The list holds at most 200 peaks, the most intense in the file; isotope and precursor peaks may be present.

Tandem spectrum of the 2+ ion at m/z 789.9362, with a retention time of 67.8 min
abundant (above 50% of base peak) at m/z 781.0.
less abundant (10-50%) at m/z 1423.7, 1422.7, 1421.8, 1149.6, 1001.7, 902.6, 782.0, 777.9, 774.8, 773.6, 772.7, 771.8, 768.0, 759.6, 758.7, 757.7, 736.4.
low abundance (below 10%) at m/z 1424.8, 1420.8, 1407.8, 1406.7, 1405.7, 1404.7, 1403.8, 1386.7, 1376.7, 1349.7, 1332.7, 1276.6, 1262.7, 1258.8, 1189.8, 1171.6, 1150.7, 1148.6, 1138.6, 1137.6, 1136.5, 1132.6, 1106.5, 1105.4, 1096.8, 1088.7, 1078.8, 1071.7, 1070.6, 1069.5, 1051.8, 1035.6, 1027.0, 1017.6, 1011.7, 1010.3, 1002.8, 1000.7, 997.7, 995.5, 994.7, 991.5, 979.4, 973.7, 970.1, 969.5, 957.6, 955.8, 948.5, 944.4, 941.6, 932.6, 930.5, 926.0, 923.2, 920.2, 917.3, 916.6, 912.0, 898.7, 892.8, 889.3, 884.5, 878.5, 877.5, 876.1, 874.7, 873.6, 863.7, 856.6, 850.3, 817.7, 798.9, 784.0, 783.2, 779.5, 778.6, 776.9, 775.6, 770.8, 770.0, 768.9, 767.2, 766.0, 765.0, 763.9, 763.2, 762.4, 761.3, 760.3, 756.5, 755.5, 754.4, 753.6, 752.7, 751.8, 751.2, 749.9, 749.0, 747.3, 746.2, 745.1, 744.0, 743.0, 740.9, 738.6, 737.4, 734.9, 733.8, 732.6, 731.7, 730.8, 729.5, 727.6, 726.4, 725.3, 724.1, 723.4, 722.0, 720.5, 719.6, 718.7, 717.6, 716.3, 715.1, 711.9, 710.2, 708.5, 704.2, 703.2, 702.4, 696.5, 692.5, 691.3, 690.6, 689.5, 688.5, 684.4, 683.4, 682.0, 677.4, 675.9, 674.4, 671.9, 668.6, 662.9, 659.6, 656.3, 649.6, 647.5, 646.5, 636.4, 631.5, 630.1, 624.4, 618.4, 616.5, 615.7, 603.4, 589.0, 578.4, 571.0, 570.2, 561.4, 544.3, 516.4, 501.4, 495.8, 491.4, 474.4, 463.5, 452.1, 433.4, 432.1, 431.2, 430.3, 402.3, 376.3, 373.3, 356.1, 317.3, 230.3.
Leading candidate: [+229.1629]-SINSASLVSTSQR, 99%
Theoretical neutral mass: 1577.8576 Da
Precursor error: +0.2 ppm
Share of listed intensity explained: 26%
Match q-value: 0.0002
Protein match: Zinc finger protein 845 (ZNF845, Q96IR2)
Position in protein: 167-179
Measured neutral mass: 1577.858 Da
Stretches of unproven order: S6-L7, S11-R13
What each peak is:
317.3 b1
373.3 y3-NH3
402.3 a2
544.3 b3
578.4 y5
603.4 a4
631.5 b4
677.4 y6
684.4 b5-H2O
702.4 b5
781.0 precursor-H2O²⁺
877.5 y8
878.5 y8 13C
902.6 b7
948.5 y9
1001.7 b8
1002.8 b8 13C
1017.6 y10-H2O
1035.6 y10
1070.6 b9-H2O
1088.7 b9
1149.6 y11
1150.7 y11 13C
1189.8 b10
1258.8 b11-H2O
1262.7 y12

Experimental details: Species sampled: Homo sapiens. Digested with trypsin. Fragmentation was carried out by CID, with Orbitrap Fusion Lumos as the instrument. Fragments were measured at unit resolution, so match them within 0.5 m/z.